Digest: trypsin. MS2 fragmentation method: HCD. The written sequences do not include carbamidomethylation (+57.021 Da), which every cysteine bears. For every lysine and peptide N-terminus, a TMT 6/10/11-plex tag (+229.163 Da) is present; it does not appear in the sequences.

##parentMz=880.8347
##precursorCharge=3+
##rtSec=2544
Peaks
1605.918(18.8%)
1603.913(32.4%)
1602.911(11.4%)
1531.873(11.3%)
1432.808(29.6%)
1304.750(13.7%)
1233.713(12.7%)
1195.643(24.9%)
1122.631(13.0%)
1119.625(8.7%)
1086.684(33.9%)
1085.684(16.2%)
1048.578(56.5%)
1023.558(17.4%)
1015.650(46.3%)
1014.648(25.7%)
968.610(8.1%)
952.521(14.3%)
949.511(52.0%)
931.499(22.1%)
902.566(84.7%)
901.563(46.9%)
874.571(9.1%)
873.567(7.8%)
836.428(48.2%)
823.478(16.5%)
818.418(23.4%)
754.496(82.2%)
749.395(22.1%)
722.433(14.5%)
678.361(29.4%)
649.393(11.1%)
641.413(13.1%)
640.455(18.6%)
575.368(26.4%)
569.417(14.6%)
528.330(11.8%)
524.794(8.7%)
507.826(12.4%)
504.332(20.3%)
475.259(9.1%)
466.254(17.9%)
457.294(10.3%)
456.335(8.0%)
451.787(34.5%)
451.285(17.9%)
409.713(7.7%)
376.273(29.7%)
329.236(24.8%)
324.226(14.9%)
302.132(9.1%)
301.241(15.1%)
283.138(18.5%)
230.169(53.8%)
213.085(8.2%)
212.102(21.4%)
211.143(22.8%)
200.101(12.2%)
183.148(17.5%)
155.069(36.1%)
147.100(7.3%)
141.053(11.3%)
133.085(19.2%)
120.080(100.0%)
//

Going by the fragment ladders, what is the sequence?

Precursor m/z 880.8347 at 3+ works out to 2639.482 Da neutral mass.

Starting from water plus a proton (19.018), the y series reads from the C-terminus:
y1 376.273: +357.255 = K(+229.16)
y2 504.332: +128.059 = Q
y3 575.368: +71.036 = A
y4 722.433: +147.065 = F
y5 823.478: +101.045 = T
y6 952.521: +129.043 = E
y7 1023.558: +71.037 = A
y8 1122.631: +99.073 = V
Delta (MH+ - last y): 1517.86 = a gap of unknown composition

Take a proton (1.007) as the start and read the b series from the N-terminus:
b1 329.236: +328.229 = V with the terminal +229.16
b? 678.361: +349.125 = a gap that may be W + Y (this step gives no order)
b? 749.395: +71.034 = A
b? 836.428: +87.033 = S
b? 949.511: +113.083 = L/I
b? 1048.578: +99.067 = V
b? 1195.643: +147.065 = F

Given the precursor mass, the b ion at 1195.643 and the y ion at 1122.631 break bonds that are 323.22 apart: a gap of unknown composition

Reading, N- to C-terminus: V{349.125}ASLVF{323.22}VAETFAQK (unresolved stretches are given as masses). Mass does not tell L from I, so L stands for either.

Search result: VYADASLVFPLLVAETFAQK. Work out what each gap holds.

The gap of 349.125 is YAD, calculated 349.127.
The gap of 323.22 is PLL, calculated 323.221.
Whole peptide: calculated 2639.498 Da, measured 2639.482.

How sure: 99%
Ion assignments:
* 120.08 = imm F
* 230.17 = cleaved tag
* 301.24 = a1+
* 302.13 = internal-AET
* 324.23 = internal-PLL
* 329.24 = b1+
* 376.27 = y1+
* 504.33 = y2+
* 575.37 = y3+
* 678.36 = b4+
* 722.43 = y4+
* 749.40 = b5+
* 818.42 = b6-H2O+
* 823.48 = y5+
* 836.43 = b6+
* 931.50 = b7-H2O+
* 949.51 = b7+
* 952.52 = y6+
* 1023.56 = y7+
* 1048.58 = b8+
* 1122.63 = y8+
* 1195.64 = b9+